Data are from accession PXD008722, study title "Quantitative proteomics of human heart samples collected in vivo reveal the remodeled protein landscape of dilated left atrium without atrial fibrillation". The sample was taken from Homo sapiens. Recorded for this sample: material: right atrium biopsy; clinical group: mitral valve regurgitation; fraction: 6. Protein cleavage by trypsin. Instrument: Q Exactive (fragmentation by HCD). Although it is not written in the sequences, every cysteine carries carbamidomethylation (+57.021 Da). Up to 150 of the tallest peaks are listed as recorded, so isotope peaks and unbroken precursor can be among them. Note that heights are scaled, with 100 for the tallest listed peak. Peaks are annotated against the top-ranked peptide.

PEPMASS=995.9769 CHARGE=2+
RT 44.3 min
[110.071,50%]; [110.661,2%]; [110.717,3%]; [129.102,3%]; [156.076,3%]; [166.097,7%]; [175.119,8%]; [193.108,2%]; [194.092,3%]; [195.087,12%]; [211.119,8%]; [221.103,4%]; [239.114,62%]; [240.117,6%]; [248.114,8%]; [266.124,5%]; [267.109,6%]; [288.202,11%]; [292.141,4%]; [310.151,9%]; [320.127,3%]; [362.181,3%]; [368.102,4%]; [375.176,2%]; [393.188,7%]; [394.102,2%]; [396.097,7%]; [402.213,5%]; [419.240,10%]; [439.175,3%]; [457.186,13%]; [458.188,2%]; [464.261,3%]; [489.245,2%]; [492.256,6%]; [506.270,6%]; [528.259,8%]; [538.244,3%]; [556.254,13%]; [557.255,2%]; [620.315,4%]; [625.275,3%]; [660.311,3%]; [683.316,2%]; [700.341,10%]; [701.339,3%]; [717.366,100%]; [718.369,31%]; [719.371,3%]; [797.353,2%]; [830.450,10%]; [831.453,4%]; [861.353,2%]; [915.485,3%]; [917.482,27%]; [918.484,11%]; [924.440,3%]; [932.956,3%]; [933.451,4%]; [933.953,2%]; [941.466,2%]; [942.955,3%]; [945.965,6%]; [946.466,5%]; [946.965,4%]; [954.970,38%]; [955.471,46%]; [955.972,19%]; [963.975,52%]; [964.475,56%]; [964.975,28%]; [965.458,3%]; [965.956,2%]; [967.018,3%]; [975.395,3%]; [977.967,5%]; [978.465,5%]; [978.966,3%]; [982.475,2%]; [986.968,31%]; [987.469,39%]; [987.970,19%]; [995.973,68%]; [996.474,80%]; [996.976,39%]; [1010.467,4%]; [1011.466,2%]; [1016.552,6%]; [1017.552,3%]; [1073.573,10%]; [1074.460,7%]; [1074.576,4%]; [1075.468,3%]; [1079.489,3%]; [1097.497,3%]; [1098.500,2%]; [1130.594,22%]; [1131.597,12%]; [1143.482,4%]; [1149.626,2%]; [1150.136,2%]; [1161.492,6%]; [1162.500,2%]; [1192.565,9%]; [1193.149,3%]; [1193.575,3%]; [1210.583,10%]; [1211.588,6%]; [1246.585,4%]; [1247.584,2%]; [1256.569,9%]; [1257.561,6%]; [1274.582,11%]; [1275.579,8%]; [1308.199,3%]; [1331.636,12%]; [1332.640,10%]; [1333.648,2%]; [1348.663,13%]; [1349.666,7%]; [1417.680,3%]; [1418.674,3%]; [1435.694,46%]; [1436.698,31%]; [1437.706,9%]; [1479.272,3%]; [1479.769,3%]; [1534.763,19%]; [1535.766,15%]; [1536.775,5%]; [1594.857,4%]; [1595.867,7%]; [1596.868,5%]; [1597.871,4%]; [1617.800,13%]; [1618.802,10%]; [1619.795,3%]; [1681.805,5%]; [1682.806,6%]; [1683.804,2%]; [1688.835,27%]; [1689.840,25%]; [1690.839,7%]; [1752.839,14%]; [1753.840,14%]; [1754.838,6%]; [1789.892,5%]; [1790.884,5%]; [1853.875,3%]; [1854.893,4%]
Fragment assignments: 175.12 = y1+ +R, 419.24 = y3+ +PF, 506.27 = y4+ +S, 620.32 = y5+ +N, 717.37 = y6+ +P, 830.45 = y7+ +I, 917.48 = y8+ +S, 1016.55 = y9+ +V, 1073.57 = y10+ +G, 1130.59 = y11+ +G, 1348.66 = y12+ +W[+31.9898], 1435.69 = y13+ +S, 1534.76 = y14+ +V, 1681.81 = y15+ +M[+15.9949], 1752.84 = y16+ +A, 1853.88 = y17+ +T, 239.11 = b2+ +HT, 310.15 = b3+ +A, 457.19 = b4+ +M[+15.9949], 556.25 = b5+ +V, 861.35 = b7+ +SW[+31.9898], 975.40 = b9+ +GG, 1074.46 = b10+ +V, 1161.49 = b11+ +S, 1274.58 = b12+ +I, 402.21 = y3-NH3+, 489.25 = y4-NH3+, 700.34 = y6-NH3+, 1331.64 = y12-NH3+, 1417.68 = y13-H2O+, 1418.67 = y13-NH3+, 1617.80 = y15-CH4SO+, 1688.84 = y16-CH4SO+, 1789.89 = y17-CH4SO+, 221.10 = b2-H2O+, 292.14 = b3-H2O+, 393.19 = b4-CH4SO+, 439.18 = b4-H2O+, 492.26 = b5-CH4SO+, 538.24 = b5-H2O+, 625.28 = b6-H2O+, 797.35 = b7-CH4SO+, 1010.47 = b10-CH4SO+, 1097.50 = b11-CH4SO+, 1143.48 = b11-H2O+, 1210.58 = b12-CH4SO+, 1256.57 = b12-H2O+, 211.12 = a2+, 528.26 = a5+, 1246.59 = a12+, 963.98 = prec-CH4SO++, 986.97 = prec-H2O++, 995.97 = prec++, 320.13 = int TAM[+15.9949], 110.07 = immonium H, 240.12 = b2+ M+1, 458.19 = b4+ M+1, 557.26 = b5+ M+1, 701.34 = y6-NH3+ M+1, 718.37 = y6+ M+1, 719.37 = y6+ M+2, 831.45 = y7+ M+1, 918.48 = y8+ M+1, 964.48 = prec-CH4SO++ M+1, 964.98 = prec-CH4SO++ M+2, 987.47 = prec-H2O++ M+1, 987.97 = prec-H2O++ M+2, 996.47 = prec++ M+1, 996.98 = prec++ M+2, 1011.47 = b10-CH4SO+ M+1, 1017.55 = y9+ M+1, 1074.58 = y10+ M+1, 1075.47 = b10+ M+1, 1098.50 = b11-CH4SO+ M+1, 1131.60 = y11+ M+1, 1162.50 = b11+ M+1, 1211.59 = b12-CH4SO+ M+1, 1247.58 = a12+ M+1, 1257.56 = b12-H2O+ M+1, 1275.58 = b12+ M+1, 1332.64 = y12-NH3+ M+1, 1333.65 = y12-NH3+ M+2, 1349.67 = y12+ M+1, 1436.70 = y13+ M+1, 1437.71 = y13+ M+2, 1535.77 = y14+ M+1, 1536.78 = y14+ M+2, 1618.80 = y15-CH4SO+ M+1, 1619.80 = y15-CH4SO+ M+2, 1682.81 = y15+ M+1, 1683.80 = y15+ M+2, 1689.84 = y16-CH4SO+ M+1, 1690.84 = y16-CH4SO+ M+2, 1753.84 = y16+ M+1, 1754.84 = y16+ M+2, 1790.88 = y17-CH4SO+ M+1, 1854.89 = y17+ M+1
Best match: HTAM[+15.9949]VSW[+31.9898]GGVSIPNSPFR
Posterior probability: 0.90
Molecular formula: C87H131N25O27S
Calculated monoisotopic mass: 1989.9367 Da
Precursor error: +1.3 ppm
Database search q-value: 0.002
Precursor neutral mass: 1989.939 Da
Residues whose order the peaks leave open: P16-F17